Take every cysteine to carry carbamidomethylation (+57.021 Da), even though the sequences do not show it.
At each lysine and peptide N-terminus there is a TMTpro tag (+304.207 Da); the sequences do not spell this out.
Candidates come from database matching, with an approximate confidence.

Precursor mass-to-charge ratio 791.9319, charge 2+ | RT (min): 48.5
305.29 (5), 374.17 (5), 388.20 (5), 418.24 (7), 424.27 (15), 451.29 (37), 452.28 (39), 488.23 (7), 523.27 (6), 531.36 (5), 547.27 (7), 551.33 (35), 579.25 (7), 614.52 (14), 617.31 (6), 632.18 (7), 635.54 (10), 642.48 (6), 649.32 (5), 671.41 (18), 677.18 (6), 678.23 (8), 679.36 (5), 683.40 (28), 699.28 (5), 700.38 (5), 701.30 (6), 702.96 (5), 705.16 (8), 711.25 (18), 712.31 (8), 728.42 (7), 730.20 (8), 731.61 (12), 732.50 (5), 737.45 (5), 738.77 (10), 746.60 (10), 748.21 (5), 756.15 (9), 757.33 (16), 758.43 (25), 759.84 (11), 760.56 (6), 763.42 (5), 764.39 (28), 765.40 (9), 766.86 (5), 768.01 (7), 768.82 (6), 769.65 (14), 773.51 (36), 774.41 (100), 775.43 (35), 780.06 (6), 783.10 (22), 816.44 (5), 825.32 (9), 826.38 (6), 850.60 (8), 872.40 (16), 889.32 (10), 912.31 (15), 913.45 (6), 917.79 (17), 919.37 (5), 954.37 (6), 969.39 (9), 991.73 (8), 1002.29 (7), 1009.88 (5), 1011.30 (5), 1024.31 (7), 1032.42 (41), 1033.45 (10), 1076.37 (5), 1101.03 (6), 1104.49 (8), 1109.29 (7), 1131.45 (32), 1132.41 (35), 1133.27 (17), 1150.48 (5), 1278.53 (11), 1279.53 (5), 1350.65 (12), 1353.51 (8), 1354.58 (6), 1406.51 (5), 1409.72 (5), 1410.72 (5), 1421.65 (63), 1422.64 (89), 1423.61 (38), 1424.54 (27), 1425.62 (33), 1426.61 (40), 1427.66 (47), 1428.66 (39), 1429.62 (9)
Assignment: FVCNSGYK
Probability: 99%
Other possibilities: nothing close
Molecular formula: C59[13C]14H113N13[15N]4O19S | Calculated mass: 1581.8470 Da | Explained intensity: 31% | From protein: Complement factor H (CFH, P08603) | Position in protein: 176-183 | Protein's organism: Homo sapiens | Observed mass: 1581.849 Da | Stretches of unproven order: none
Labelled peaks: 424.27 a1, 451.29 y1, 452.28 b1, 523.27 a2, 551.33 b2, 614.52 y2, 671.41 y3, 683.40 a3, 711.25 b3, 712.31 b3 13C, 758.43 y4, 783.10 precursor-H2O^2, 825.32 b4, 872.40 y5, 912.31 b5, 913.45 b5 13C, 969.39 b6, 1032.42 y6, 1033.45 y6 13C, 1104.49 a7, 1131.45 y7, 1132.41 b7, 1133.27 b7 13C

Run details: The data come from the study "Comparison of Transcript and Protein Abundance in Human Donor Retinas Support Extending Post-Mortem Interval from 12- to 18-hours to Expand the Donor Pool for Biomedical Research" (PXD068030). The sample derives from Homo sapiens. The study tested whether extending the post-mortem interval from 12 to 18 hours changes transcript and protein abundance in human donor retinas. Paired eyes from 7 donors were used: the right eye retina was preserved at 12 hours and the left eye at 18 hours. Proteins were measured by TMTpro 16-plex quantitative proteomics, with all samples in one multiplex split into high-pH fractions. Experimental condition: material: retina (macular punch inferior to fovea); mixed in multiplex: post-mortem interval 12 h and 18 h, 7 donors; fraction: high pH fraction 32% acetonitrile. Protein digestion was performed with trypsin. Fragmentation was carried out by CID, with Orbitrap Eclipse as the instrument. Low-resolution MS/MS; allow 0.5 m/z on fragment masses.